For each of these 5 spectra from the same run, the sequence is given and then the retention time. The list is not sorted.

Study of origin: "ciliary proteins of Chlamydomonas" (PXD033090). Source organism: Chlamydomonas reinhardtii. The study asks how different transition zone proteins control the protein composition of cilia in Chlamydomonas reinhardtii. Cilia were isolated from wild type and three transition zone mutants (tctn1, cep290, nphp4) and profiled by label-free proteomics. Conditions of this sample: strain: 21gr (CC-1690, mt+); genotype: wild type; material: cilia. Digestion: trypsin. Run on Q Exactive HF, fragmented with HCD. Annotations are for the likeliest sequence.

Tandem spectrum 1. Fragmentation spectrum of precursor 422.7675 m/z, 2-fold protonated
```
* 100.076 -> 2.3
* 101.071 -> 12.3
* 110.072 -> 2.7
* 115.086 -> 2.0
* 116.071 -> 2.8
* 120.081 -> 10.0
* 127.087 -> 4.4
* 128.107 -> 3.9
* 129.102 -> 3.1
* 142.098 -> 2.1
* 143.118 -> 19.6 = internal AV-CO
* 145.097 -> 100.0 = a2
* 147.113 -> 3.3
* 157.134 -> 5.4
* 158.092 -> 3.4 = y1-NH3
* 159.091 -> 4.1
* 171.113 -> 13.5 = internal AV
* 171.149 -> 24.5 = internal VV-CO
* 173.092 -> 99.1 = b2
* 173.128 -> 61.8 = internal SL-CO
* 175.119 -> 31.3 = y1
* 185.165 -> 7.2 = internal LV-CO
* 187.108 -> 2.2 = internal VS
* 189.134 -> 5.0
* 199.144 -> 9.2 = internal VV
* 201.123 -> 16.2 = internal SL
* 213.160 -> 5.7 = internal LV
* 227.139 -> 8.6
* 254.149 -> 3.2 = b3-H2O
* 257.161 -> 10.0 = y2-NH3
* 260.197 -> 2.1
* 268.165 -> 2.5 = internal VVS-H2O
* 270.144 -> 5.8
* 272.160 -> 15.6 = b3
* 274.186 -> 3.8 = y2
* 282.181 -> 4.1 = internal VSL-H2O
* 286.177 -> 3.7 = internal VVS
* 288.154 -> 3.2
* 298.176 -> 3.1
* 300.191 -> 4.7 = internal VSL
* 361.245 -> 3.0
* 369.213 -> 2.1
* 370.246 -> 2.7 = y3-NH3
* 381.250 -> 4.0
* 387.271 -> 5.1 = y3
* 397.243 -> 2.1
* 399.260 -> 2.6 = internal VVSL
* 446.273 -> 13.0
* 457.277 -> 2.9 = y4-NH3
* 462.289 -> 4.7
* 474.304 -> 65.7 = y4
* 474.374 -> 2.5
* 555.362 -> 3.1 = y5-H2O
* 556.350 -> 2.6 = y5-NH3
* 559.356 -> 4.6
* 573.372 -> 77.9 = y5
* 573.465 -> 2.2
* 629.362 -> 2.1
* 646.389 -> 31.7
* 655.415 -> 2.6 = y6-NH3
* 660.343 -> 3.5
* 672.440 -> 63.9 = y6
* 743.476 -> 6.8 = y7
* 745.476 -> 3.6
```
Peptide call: TAVVSLVR, 99%
Elution time: 41.9 minutes

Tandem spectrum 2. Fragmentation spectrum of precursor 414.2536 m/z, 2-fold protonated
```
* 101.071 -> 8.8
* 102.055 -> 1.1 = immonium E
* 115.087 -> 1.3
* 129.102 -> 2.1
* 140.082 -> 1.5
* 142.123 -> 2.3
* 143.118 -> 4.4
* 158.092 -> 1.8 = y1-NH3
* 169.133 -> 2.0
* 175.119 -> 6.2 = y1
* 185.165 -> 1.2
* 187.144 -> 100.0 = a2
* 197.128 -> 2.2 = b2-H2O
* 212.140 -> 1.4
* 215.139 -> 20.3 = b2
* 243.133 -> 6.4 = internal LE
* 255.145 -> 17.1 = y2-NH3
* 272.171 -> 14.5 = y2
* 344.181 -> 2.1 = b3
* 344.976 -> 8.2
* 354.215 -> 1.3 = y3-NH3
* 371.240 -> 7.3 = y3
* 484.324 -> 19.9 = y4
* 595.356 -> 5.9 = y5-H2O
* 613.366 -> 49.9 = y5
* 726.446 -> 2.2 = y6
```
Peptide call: TLELVPR, 99%
Elution time: 50.8 minutes

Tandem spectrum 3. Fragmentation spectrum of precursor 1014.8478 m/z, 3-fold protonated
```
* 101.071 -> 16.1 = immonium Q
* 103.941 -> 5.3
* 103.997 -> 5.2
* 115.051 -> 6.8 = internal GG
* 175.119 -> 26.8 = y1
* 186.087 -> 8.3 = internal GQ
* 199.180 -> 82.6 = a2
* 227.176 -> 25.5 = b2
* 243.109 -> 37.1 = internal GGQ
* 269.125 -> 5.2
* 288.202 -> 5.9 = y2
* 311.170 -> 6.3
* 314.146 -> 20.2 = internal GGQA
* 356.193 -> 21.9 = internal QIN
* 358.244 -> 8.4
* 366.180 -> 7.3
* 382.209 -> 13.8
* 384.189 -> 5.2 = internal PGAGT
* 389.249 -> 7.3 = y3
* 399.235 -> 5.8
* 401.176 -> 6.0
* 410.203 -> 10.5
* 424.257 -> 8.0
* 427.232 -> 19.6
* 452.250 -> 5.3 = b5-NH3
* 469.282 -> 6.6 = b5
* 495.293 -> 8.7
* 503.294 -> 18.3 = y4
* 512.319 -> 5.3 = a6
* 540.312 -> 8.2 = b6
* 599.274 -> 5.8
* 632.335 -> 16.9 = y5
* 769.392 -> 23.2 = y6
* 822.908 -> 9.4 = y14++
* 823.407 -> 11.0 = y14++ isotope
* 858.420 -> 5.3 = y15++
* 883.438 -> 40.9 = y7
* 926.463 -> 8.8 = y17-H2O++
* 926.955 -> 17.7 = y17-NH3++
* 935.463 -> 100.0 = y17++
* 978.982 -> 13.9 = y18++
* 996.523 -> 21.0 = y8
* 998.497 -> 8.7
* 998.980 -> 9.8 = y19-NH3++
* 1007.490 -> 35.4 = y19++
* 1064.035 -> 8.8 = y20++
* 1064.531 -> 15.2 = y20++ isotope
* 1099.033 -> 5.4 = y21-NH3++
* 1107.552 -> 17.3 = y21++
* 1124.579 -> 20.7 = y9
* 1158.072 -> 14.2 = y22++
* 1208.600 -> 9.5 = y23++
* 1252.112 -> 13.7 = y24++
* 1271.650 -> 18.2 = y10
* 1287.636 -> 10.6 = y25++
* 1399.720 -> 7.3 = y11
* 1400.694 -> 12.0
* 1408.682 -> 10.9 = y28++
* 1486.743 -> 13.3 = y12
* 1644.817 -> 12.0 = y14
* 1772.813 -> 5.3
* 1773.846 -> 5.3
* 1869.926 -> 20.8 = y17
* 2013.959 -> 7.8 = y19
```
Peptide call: LIGGQASTTSLGSPGAGTSQFQINHENTLR, 99%
Elution time: 106.2 minutes

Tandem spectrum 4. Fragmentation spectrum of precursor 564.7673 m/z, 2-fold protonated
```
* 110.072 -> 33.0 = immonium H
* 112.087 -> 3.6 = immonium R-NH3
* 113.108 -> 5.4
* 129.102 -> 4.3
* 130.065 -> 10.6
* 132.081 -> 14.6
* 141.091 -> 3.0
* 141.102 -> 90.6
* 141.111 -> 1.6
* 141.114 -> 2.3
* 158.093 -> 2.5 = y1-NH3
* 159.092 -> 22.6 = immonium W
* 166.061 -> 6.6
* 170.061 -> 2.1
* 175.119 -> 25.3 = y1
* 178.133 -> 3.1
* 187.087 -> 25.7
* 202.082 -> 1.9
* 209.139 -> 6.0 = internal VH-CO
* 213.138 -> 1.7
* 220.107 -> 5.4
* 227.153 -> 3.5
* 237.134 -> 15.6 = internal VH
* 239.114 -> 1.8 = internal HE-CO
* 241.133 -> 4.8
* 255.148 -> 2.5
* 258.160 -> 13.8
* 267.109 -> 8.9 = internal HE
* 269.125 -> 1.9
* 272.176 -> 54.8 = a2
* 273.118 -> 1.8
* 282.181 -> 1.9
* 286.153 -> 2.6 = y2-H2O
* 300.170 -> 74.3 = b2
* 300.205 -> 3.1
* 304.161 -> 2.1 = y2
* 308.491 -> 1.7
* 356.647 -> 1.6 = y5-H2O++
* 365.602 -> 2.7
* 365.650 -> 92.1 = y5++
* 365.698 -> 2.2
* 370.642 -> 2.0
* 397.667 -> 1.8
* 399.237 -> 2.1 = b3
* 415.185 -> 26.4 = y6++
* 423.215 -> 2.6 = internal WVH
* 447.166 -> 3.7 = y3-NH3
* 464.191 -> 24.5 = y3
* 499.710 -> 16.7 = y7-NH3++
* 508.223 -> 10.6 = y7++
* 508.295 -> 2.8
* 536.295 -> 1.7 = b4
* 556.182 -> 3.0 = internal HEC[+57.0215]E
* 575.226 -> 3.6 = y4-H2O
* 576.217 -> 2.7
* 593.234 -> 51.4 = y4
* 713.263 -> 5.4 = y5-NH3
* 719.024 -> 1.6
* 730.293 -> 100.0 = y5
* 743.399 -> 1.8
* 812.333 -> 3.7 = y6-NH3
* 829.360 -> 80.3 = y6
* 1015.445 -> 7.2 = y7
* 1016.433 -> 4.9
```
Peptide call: LWVHEC[+57.0215]ER, 99%
Elution time: 15.0 minutes

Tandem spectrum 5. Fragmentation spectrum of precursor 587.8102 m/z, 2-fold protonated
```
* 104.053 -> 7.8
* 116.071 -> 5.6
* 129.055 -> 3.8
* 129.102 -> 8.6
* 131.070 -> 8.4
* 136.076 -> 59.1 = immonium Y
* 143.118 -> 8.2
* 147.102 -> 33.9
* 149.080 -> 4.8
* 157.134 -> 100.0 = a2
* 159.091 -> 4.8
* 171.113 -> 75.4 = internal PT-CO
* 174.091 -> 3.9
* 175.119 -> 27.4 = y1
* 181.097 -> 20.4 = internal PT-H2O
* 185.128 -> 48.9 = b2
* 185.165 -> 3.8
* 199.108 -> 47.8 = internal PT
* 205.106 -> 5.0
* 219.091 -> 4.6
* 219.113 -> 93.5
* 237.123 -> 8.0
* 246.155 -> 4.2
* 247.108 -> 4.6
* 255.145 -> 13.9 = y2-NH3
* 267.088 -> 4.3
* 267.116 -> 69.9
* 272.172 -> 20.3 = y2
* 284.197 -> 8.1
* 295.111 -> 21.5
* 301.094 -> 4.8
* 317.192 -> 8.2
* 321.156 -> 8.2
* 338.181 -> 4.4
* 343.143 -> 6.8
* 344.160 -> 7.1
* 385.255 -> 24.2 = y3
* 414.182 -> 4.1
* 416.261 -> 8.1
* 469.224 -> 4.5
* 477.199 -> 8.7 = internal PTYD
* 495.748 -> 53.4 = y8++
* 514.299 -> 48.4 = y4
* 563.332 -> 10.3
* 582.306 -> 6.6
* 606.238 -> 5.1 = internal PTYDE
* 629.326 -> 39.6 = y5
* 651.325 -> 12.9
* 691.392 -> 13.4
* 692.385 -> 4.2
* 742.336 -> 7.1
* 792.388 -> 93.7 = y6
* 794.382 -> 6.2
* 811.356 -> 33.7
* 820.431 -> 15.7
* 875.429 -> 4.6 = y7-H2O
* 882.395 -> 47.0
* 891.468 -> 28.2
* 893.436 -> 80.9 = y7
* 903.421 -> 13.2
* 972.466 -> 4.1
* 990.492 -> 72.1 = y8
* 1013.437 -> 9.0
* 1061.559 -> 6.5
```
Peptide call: AIPTYDELPR, 99%
Elution time: 77.0 minutes